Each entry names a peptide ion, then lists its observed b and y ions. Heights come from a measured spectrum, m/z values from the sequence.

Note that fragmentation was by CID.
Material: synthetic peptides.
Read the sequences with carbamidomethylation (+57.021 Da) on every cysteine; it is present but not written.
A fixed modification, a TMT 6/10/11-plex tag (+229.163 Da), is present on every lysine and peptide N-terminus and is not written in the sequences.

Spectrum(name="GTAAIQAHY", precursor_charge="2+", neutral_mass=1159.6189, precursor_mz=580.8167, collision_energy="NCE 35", msms=[(319.140, 29, "y2"), (388.239, 1, "b2"), (390.177, 9, "y3"), (459.276, 4, "b3"), (490.280, 76, "b8 2+"), (518.236, 3, "y4"), (530.314, 21, "b4"), (631.320, 2, "y5"), (643.398, 19, "b5"), (702.357, 1, "y6"), (771.456, 40, "b6"), (773.394, 1, "y7"), (842.493, 100, "b7")])

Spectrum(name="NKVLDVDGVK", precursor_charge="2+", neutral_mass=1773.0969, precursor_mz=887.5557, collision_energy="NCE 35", msms=[(344.213, 1, "b1"), (376.276, 34, "y1"), (475.344, 4, "y2"), (514.829, 2, "b5 2+"), (532.366, 83, "y3"), (621.877, 12, "b7 2+"), (647.393, 1, "y4"), (650.387, 1, "b8 2+"), (699.922, 3, "b9 2+"), (701.471, 10, "b2"), (715.953, 12, "y9 2+"), (746.461, 40, "y5"), (800.539, 22, "b3"), (861.488, 18, "y6"), (913.624, 5, "b4"), (974.572, 6, "y7"), (1028.651, 57, "b5"), (1073.640, 6, "y8"), (1127.719, 4, "b6"), (1242.746, 100, "b7"), (1299.767, 4, "b8"), (1398.836, 12, "b9"), (1430.898, 4, "y9")])

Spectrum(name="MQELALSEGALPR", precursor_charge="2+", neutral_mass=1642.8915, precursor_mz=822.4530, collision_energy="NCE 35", msms=[(272.172, 9, "y2"), (361.211, 30, "b1"), (385.256, 6, "y3"), (456.293, 5, "y4"), (457.259, 4, "y9 2+"), (489.269, 27, "b2"), (513.314, 100, "y5"), (513.801, 17, "y10 2+"), (618.312, 69, "b3"), (642.357, 16, "y6"), (729.389, 43, "y7"), (731.396, 47, "b4"), (802.433, 73, "b5"), (842.473, 34, "y8"), (913.510, 54, "y9"), (915.517, 64, "b6"), (1002.549, 17, "b7"), (1026.594, 69, "y10"), (1131.592, 46, "b8"), (1155.637, 39, "y11"), (1188.613, 11, "b9"), (1259.650, 44, "b10"), (1283.695, 59, "y12"), (1372.734, 38, "b11"), (1469.787, 12, "b12")])

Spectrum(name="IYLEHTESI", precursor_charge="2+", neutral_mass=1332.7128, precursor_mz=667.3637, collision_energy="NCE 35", msms=[(219.134, 2, "y2"), (343.254, 3, "b1"), (443.255, 18, "b5 2+"), (449.224, 3, "y4"), (493.779, 51, "b6 2+"), (506.318, 4, "b2"), (558.300, 69, "b7 2+"), (586.283, 10, "y5"), (601.816, 100, "b8 2+"), (619.402, 8, "b3"), (715.326, 2, "y6"), (748.444, 29, "b4"), (828.410, 1, "y7"), (885.503, 24, "b5"), (986.551, 6, "b6"), (991.473, 2, "y8")])

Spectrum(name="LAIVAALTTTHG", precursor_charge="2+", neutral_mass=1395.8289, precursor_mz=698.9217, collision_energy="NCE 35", msms=[(213.098, 21, "y2"), (314.146, 17, "y3"), (315.166, 21, "y6 2+"), (343.254, 50, "b1"), (350.685, 6, "y7 2+"), (386.203, 10, "y8 2+"), (414.291, 37, "b2"), (415.194, 30, "y4"), (435.738, 3, "y9 2+"), (492.280, 81, "y10 2+"), (516.241, 26, "y5"), (527.375, 49, "b3"), (626.444, 100, "b4"), (629.325, 51, "y6"), (768.518, 61, "b6"), (771.400, 13, "y8"), (870.468, 11, "y9"), (881.602, 40, "b7"), (982.650, 37, "b8"), (983.552, 83, "y10"), (1054.589, 26, "y11")])

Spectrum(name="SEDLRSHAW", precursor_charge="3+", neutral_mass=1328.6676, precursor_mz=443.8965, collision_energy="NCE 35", msms=[(205.097, 7, "y1"), (276.134, 5, "y2"), (385.209, 100, "y6 2+"), (527.778, 23, "b7 2+"), (561.272, 53, "b3"), (563.296, 21, "b8 2+")])

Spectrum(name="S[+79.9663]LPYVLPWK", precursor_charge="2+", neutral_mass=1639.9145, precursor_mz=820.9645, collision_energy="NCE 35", msms=[(376.276, 2, "y1"), (397.169, 2, "b1"), (659.408, 19, "y3"), (770.369, 1, "b4"), (772.492, 100, "y4"), (869.437, 4, "b5"), (871.560, 2, "y5"), (982.521, 8, "b6"), (1131.676, 15, "y7"), (1244.760, 3, "y8")])

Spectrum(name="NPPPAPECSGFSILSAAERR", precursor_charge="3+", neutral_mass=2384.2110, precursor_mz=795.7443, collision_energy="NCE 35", msms=[(230.635, 3, "y3 2+"), (301.672, 2, "y5 2+"), (331.220, 3, "y2"), (344.213, 18, "b1"), (345.188, 2, "y6 2+"), (441.266, 2, "b2"), (531.300, 1, "y4"), (603.833, 3, "y11 2+"), (647.349, 3, "y12 2+"), (689.369, 3, "y6"), (706.409, 17, "b5"), (727.364, 8, "y13 2+"), (803.461, 1, "b6"), (840.412, 6, "y15 2+"), (875.931, 2, "y16 2+"), (915.537, 3, "y8"), (924.457, 8, "y17 2+"), (932.504, 5, "b7"), (972.983, 8, "y18 2+"), (1002.569, 2, "y9"), (1021.510, 100, "y19 2+"), (1092.535, 4, "b8"), (1106.057, 8, "b19 2+")])

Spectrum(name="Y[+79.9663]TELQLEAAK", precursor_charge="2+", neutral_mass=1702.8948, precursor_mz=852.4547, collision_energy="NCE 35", msms=[(376.276, 64, "y1"), (444.771, 9, "y6 2+"), (447.313, 51, "y2"), (473.200, 31, "b1"), (518.350, 100, "y3"), (574.248, 14, "b2"), (647.393, 72, "y4"), (703.290, 59, "b3"), (760.477, 83, "y5"), (816.374, 56, "b4"), (888.535, 46, "y6"), (944.433, 96, "b5"), (1001.619, 57, "y7"), (1057.517, 56, "b6"), (1130.662, 21, "y8"), (1186.559, 86, "b7"), (1231.710, 45, "y9"), (1257.597, 50, "b8"), (1328.634, 47, "b9")])

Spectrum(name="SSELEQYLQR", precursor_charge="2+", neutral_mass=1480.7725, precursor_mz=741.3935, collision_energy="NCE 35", msms=[(303.178, 9, "y2"), (317.202, 14, "b1"), (404.234, 10, "b2"), (416.262, 7, "y3"), (475.259, 4, "y7 2+"), (533.277, 77, "b3"), (579.325, 16, "y4"), (646.361, 36, "b4"), (707.383, 82, "y5"), (775.404, 100, "b5"), (836.426, 22, "y6"), (903.462, 68, "b6"), (949.510, 55, "y7"), (1066.525, 56, "b7"), (1078.553, 18, "y8"), (1165.585, 29, "y9"), (1179.609, 43, "b8"), (1307.668, 58, "b9")])

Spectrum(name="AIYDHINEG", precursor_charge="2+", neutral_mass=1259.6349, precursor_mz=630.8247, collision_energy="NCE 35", msms=[(301.207, 2, "b1"), (319.125, 6, "y3"), (414.291, 3, "b2"), (415.224, 35, "b5 2+"), (432.209, 2, "y4"), (471.766, 23, "b6 2+"), (480.725, 1, "y8 2+"), (528.787, 37, "b7 2+"), (569.268, 5, "y5"), (577.355, 3, "b3"), (593.309, 100, "b8 2+"), (684.295, 1, "y6"), (692.382, 16, "b4"), (829.441, 21, "b5"), (847.358, 1, "y7"), (942.525, 25, "b6")])

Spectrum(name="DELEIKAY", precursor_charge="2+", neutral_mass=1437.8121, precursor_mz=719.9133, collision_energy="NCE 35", msms=[(345.197, 25, "b1"), (474.240, 39, "b2"), (587.324, 33, "b3"), (593.858, 100, "b6 2+"), (610.376, 29, "y3"), (629.376, 62, "b7 2+"), (723.460, 10, "y4"), (829.450, 24, "b5"), (852.503, 25, "y5"), (965.587, 35, "y6"), (1094.630, 23, "y7")])

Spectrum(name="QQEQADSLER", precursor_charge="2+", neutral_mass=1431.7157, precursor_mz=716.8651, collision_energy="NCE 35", msms=[(358.229, 9, "b1"), (417.246, 1, "y3"), (486.287, 10, "b2"), (504.278, 90, "y4"), (615.330, 15, "b3"), (619.305, 4, "y5"), (690.342, 4, "y6"), (743.389, 10, "b4"), (814.426, 8, "b5"), (818.400, 12, "y7"), (929.453, 100, "b6"), (947.443, 7, "y8"), (1016.485, 7, "b7"), (1075.501, 11, "y9"), (1129.569, 6, "b8"), (1258.611, 19, "b9")])

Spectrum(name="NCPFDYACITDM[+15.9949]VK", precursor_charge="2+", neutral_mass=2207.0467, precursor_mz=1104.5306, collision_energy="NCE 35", msms=[(376.276, 12, "y1"), (504.244, 12, "b2"), (622.380, 12, "y3"), (863.392, 100, "b5"), (1026.455, 18, "b6"), (1182.606, 6, "y8"), (1257.523, 6, "b8"), (1345.669, 35, "y9"), (1370.607, 6, "b9"), (1586.682, 35, "b11"), (1704.818, 12, "y12")])